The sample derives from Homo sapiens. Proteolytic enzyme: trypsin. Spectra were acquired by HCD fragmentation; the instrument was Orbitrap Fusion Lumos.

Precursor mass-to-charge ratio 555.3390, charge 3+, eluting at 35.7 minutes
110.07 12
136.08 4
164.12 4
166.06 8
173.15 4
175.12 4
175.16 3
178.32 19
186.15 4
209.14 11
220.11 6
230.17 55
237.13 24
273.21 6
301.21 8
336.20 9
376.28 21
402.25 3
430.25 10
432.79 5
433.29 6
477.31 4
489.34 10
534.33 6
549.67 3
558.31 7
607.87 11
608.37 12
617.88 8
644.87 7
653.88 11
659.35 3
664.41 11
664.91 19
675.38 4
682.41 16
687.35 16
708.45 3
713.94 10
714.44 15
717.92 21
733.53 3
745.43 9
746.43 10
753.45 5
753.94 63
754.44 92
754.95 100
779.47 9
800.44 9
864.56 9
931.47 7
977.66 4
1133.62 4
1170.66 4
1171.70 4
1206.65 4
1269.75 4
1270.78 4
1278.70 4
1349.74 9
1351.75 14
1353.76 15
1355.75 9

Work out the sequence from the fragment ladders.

The precursor has m/z 555.3390 and charge 3+, which gives a neutral mass of 1662.995 Da.

y ladder from the C-terminus, baseline water + proton = 19.018:
y1 376.28: +357.26 = K(+229.16)
y2 733.53: +357.25 = K(+229.16)
y4 977.66: +244.13 = a gap that may be F + P, or L/I + M (this step gives no order)
Step from the final y ion to the whole peptide (MH+): 686.34 = an unassigned stretch

b series | from N-terminus | start H+ (1.007):
b1 301.21: +300.20 = A with the terminal +229.16
b2 430.25: +129.04 = E
b3 558.31: +128.06 = Q
b4 687.35: +129.04 = E
b5 800.44: +113.09 = L/I
b6 931.47: +131.03 = M
Remainder from the last b ion to MH+ minus water: 714.52 = perhaps K(+229.16) + K(+229.16)

(+229.16)-AEQEIMK(+229.16)K(+229.16) matches; calculated mass 1662.995 Da. The mass differences alone cannot distinguish L from I.

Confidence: near certain
Fragment assignments: 230.17 (intact tag) | 376.28 (y1) | 682.41 (y7²⁺) | 687.35 (b4) | 430.25 (b2) | 489.34 (y4²⁺) | 800.44 (b5) | 301.21 (b1) | 617.88 (y6²⁺) | 558.31 (b3) | 644.87 (b7²⁺) | 931.47 (b6) | 273.21 (a1) | 432.79 (y3²⁺) | 977.66 (y4) | 733.53 (y2) | 549.67 (precursor-NH3³⁺) | 402.25 (a2)